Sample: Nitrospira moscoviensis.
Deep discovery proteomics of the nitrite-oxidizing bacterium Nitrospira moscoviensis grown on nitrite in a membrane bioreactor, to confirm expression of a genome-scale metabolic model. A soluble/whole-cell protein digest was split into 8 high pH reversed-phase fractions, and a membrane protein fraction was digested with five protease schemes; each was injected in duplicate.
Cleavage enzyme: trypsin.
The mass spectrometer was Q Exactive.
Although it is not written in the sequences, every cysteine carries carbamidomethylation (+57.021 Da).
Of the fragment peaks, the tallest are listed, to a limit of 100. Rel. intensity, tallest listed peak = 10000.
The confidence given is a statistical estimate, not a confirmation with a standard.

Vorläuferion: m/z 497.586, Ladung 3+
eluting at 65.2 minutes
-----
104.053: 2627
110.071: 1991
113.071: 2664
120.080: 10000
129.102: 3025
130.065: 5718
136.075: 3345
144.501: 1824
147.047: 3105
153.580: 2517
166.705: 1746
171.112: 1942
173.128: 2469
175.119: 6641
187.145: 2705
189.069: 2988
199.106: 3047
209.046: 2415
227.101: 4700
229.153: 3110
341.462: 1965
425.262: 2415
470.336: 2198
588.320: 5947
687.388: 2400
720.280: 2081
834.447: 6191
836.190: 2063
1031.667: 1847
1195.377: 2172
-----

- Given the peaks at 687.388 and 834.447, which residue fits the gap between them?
  The step is 147.059; phenylalanine (F) has residue mass 147.068 and matches it.

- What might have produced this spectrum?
  LGMEPEFVYLHR (99%)

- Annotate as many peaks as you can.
  * 175.119 = y1 +R
* 425.262 = y3 +LH
* 588.320 = y4 +Y
* 687.388 = y5 +V
* 834.447 = y6 +F
* 171.112 = b2 +LG
* 189.069 = int(GM)
* 199.106 = int(EP-28)
* 227.101 = int(EP)
* 104.053 = immonium M
* 110.071 = immonium H
* 120.080 = immonium F
* 136.075 = immonium Y

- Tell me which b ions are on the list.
  b2.

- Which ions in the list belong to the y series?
  y1, y3, y4, y5 and y6.

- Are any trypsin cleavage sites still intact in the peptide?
  Zero.